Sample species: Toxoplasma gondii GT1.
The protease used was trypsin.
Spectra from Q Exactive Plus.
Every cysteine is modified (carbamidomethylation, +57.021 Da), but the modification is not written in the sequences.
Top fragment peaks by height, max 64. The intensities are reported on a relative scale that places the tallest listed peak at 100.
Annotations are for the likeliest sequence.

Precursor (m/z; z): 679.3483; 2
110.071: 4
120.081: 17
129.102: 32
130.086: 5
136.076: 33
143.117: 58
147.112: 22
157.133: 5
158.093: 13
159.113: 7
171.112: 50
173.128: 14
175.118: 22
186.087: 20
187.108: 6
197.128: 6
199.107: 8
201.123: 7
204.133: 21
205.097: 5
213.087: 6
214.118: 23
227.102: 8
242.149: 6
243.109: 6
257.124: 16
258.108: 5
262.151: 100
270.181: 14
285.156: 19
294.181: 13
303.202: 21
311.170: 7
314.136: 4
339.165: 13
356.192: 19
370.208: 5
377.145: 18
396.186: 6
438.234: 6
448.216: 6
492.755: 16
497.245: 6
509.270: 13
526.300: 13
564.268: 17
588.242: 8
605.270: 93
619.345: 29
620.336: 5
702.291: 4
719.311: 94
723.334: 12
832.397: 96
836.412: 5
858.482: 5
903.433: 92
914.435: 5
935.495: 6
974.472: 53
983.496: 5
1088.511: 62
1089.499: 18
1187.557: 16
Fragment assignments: 175.12 y1, 262.15 y2, 605.27 y5, 719.31 y6, 832.40 y7, 903.43 y8, 974.47 y9, 1088.51 y10, 171.11 b2, 270.18 b3, 526.30 b6, 158.09 y1-17, 588.24 y5-17, 702.29 y6-17, 438.23 b5-17, 509.27 b6-17, 143.12 a2, 186.09 internal-NA, 214.12 internal-VN, 257.12 internal-NAA, 285.16 internal-VNA, 356.19 internal-VNAA, 370.21 internal-NAAL
Matches:
1. GIVNAALNPMDSR - 0.99
Mods: none | Monoisotopic mass: 1356.6820 Da | Error: +0.0 ppm | Bond coverage: 9 of 12 | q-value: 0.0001 | Taxon: Toxoplasma gondii | Measured neutral mass: 1356.682 Da | Order not fixed by the main ion series: G1-I2, P9-D11